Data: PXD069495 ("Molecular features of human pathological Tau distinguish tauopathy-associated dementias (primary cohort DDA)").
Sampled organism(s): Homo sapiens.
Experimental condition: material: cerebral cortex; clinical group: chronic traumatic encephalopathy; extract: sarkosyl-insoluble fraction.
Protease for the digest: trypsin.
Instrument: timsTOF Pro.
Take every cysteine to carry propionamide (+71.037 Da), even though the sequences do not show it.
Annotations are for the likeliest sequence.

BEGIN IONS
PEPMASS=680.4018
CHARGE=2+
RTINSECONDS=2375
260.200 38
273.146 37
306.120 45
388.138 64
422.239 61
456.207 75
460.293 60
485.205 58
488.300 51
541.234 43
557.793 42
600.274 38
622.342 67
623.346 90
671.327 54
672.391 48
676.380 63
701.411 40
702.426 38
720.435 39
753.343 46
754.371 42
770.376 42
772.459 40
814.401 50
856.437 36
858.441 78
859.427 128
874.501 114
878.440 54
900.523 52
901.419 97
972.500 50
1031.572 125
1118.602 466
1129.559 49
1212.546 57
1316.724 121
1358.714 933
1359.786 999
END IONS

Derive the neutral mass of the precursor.
Result 1358.789 Da; calc: (m/z − 1.00728) × 2.

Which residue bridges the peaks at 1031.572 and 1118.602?
The match is serine (S): gap 87.030, residue mass 87.032.

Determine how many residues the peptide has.
Its length is 13 residues.

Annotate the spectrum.
260.20 y2, 701.41 y6, 1031.57 y10, 1118.60 y11, 772.46 b8, 900.52 b9, 1359.79 p

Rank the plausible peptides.
KISGTTALQEALK
Confidence: almost certain, 99%

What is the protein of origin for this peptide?
CAP-Gly domain-containing linker protein 1 (CLIP1, P30622), residues 346 to 358; number of other genes with the same peptide: 1.

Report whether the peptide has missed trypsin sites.
Missed after K1; count 1.

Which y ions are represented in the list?
y2, y6, y10 and y11.